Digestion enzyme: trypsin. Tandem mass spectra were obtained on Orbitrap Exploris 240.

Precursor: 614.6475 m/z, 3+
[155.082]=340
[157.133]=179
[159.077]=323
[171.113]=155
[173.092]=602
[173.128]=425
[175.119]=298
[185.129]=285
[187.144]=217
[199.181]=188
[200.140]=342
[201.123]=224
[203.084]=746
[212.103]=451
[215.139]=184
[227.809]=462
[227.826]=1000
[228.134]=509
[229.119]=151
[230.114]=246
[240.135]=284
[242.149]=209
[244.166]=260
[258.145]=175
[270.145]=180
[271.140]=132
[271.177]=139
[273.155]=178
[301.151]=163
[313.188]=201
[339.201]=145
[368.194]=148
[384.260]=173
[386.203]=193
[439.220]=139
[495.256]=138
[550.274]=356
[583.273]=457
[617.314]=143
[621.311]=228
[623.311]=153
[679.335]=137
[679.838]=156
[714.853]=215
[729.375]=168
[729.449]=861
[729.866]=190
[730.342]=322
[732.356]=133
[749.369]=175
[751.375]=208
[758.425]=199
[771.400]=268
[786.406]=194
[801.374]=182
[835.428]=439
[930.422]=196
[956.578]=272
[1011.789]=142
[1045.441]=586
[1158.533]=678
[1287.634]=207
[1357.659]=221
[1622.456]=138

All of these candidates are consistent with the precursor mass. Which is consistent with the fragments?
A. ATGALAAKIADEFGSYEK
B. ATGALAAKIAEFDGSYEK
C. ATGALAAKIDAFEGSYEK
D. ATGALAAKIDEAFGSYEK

Chosen: D (ATGALAAKIDEAFGSYEK). b and y ions matched: 13 for A, 12 for B, 13 for C and 15 for D.

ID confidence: 99%
Fragment assignments: 439.220 [y(3)]; 583.273 [y(5)]; 730.342 [y(6)]; 801.374 [y(7)]; 930.422 [y(8)]; 1045.441 [y(9)]; 1158.533 [y(10)]; 1357.659 [y(12)]; 679.335 [y(12)²⁺]; 714.853 [y(13)²⁺]; 771.400 [y(14)²⁺]; 835.428 [y(16)²⁺]; 173.092 [b(2)]; 230.114 [b(3)]; 301.151 [b(4)]; 258.145 [y(2)-H2O]; 155.082 [b(2)-H2O]; 212.103 [b(3)-H2O]; 273.155 [a(4)]; 242.149 [int. GAL]; 271.177 [int. AAK]; 313.188 [int. GALA]; 384.260 [int. LAAK]; 679.838 [y(12)²⁺ 13C]